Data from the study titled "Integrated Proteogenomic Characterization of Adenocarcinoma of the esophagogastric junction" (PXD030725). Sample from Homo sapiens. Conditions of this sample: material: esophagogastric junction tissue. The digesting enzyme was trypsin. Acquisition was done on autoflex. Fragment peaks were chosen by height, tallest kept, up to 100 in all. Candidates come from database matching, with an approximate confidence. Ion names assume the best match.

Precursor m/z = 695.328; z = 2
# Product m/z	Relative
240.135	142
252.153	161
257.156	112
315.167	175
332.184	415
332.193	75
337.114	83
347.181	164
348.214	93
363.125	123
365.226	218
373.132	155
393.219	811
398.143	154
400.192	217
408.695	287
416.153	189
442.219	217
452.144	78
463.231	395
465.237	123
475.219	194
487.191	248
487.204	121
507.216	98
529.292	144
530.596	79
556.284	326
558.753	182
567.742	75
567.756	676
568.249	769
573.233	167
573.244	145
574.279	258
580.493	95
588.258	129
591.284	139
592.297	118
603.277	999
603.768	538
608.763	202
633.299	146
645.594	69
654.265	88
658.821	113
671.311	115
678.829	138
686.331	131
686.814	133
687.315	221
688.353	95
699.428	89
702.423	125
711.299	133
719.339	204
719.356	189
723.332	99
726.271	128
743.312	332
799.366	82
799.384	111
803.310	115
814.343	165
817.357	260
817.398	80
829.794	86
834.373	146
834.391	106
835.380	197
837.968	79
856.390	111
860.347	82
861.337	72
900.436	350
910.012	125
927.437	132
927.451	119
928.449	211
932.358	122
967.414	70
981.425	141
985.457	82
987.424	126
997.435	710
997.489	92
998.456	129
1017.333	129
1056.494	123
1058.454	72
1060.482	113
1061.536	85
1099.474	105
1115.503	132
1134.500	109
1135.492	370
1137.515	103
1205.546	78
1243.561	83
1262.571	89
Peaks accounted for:
- y(3), 332.19
- y(4), 463.23
- y(5), 591.28
- y(6), 719.36
- y(7), 834.37
- y(8), 997.44
- y(9), 1134.50
- y(9)^2, 567.76
- y(10), 1205.55
- y(10)^2, 603.28
- b(4), 393.22
- b(5), 556.28
- b(6), 671.31
- b(7), 799.37
- b(7)^2, 400.19
- b(8), 927.44
- b(9), 1058.45
- b(10), 1115.50
- b(11), 1243.56
- y(3)-17, 315.17
- y(7)-17, 817.36
- y(7)-18^2, 408.70
- y(9)-18^2, 558.75
- precursor-18^2, 686.33
- precursor-17^2, 686.81
- int(HYD), 416.15
- int(AHYD), 487.19
- precursor-17^2 M+1, 687.32
Best candidate: AIAHYDQQMGQK (firm)
Modified residues: none | Calculated monoisotopic mass: 1388.6507 Da | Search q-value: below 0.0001 | Residues whose order the peaks leave open: A1-I2